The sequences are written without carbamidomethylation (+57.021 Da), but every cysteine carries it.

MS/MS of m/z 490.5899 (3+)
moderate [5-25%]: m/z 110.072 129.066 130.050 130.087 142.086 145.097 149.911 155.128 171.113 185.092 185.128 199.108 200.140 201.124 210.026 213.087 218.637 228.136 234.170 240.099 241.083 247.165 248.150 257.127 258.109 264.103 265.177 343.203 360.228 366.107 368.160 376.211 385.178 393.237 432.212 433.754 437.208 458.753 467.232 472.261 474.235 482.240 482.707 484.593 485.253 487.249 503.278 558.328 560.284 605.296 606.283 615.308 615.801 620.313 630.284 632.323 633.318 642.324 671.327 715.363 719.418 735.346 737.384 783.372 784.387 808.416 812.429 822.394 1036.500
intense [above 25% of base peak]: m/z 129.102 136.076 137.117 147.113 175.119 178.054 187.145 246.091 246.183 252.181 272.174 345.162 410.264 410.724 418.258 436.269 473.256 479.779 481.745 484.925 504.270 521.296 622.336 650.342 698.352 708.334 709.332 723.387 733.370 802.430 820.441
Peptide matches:
1) K[Label:13C(6)15N(2)]QQQEPTGEPSPK[Label:13C(6)15N(2)] (almost certain)
Order not shown by the fragments: K1-Q2, G8-E9, P10-S11
Peak labels:
y1-H2O+	137.117
y1+	155.128
y4++	218.637
y2-H2O+	234.170
b2-H2O+	247.165
b2-NH3+	248.150
y2+	252.181
b2+	265.177
b3-NH3+	376.211
internal EPTG	385.178
b3+	393.237
y8++	410.724
y4-H2O+	418.258
y4+	436.269
p-H2O+++	484.593
p-NH3+++	484.925
b4-H2O+	503.278
b4-NH3+	504.270
b4+	521.296
y6-NH3+	605.296
y6+	622.336
b5-H2O+	632.323
b5-NH3+	633.318
b5+	650.342
y7+	723.387
y8-H2O+	802.430
y8+	820.441

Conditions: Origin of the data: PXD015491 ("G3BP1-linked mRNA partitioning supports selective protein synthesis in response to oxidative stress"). The sample analysed here came from Homo sapiens. Recorded for this sample: strain: PC-3; material: cells; extract: streptavidin pull-down of APEX-biotinylated proteins; silac mix: light empty-vector APEX control and heavy APEX-G3BP1. Enzyme used for proteolysis: trypsin. Spectra were recorded on Orbitrap Fusion Lumos using HCD fragmentation.